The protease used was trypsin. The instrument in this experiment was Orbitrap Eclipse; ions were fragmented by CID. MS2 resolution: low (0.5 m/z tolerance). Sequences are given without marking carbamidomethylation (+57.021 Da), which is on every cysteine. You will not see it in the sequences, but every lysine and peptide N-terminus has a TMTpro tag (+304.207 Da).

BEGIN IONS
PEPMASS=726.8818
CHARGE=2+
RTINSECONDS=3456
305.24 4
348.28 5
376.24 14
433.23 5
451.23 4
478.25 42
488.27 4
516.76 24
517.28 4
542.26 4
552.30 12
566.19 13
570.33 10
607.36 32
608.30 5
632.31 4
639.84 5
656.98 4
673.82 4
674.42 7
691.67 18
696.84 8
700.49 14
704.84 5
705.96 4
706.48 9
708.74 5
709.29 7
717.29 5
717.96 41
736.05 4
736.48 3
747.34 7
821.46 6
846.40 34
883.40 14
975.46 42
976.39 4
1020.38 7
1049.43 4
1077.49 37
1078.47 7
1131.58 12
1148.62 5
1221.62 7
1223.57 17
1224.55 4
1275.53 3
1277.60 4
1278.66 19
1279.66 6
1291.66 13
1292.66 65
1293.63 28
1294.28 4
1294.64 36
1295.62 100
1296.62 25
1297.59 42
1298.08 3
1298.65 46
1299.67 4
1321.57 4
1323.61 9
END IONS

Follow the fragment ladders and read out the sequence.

Precursor (2+) at m/z 726.8818: neutral mass 1451.749 Da.

y series from the C-terminal end, starting value H2O + H+ (19.018):
y ion 478.25: +459.23 = a gap, not read here
y ion 607.36: +129.11 = E
y ion 736.48: +129.12 = E
y ion 883.40: +146.92 = F
y ion 1020.38: +136.98 = H
y ion 1077.49: +57.11 = G
Whole peptide (MH+) minus the last y ion: 375.27 = A with the terminal +304.21

b series, N-terminal end first, starting from the mass of a proton (1.007):
b1 376.24: +375.23 = A with the terminal +304.21
b2 433.23: +56.99 = G
b3 570.33: +137.10 = H
b4 717.29: +146.96 = F
b5 846.40: +129.11 = E
b6 975.46: +129.06 = E
b ion 1131.58: +156.12 = a gap that may be R, or G + V (this step gives no order)
b ion 1278.66: +147.08 = F
Whole peptide (MH+, less water) minus the last b ion: 156.09 = R

These steps get as far as AGHFEE[gap 156.12]FR, leaving the gaps open.

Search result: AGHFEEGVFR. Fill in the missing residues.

The gap of 156.12 is GV, calculated 156.090.
Peptide mass: 1451.748 Da (calculated).

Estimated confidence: 99%
Fragment annotation:
305.24 → y2-NH3
348.28 → a1
376.24 → b1
433.23 → b2
478.25 → y4
516.76 → b7++
542.26 → a3
552.30 → b3-H2O
566.19 → b8++
570.33 → b3
607.36 → y5
608.30 → y5 M+1
717.29 → b4
717.96 → prec-H2O++
736.48 → y6
846.40 → b5
883.40 → y7
975.46 → b6
976.39 → b6 M+1
1020.38 → y8
1077.49 → y9
1078.47 → y9 M+1
1131.58 → b8
1278.66 → b9
1279.66 → b9 M+1